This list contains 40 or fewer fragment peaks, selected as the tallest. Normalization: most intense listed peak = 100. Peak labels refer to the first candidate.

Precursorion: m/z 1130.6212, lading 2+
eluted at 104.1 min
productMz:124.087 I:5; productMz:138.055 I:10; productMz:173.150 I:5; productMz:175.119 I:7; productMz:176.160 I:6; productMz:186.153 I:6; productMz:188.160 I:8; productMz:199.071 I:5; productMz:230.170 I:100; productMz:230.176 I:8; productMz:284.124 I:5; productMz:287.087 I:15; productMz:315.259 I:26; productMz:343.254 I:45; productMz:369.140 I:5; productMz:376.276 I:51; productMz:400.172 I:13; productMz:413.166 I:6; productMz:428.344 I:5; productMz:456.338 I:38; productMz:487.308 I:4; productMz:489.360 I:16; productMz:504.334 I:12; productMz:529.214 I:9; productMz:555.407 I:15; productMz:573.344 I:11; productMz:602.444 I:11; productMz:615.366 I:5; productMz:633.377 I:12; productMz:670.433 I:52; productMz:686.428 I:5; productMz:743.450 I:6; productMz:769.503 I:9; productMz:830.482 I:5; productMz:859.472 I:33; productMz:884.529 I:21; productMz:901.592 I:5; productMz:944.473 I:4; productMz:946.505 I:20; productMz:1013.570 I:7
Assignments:
230.170  whole tag
315.259  a1
343.254  b1
376.276  y1
428.344  a2
456.338  b2
487.308  y2-NH3
504.334  y2
555.407  b3
615.366  y3-H2O
633.377  y3
670.433  b4
769.503  b5
859.472  y5
884.529  b6
946.505  y6
1013.570  b7
First choice: [TMT6plex]-LLVDVDESTLSPEEQK[TMT6plex] [confident]
Mods: a TMT 6/10/11-plex tag on the N-terminus and a TMT 6/10/11-plex tag on K16; Calculated monoisotopic mass: 2259.2252 Da; Intensity explained: 72%; Backbone bonds with an ion: 12 of 15; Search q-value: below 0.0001; Organism: Homo sapiens; Precursor neutral mass: 2259.228 Da

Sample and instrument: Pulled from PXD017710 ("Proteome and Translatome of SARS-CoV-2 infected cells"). Taxonomy: Homo sapiens. Proteins were cut into peptides with trypsin. MS2 spectra: HCD, acquired on Q Exactive HF.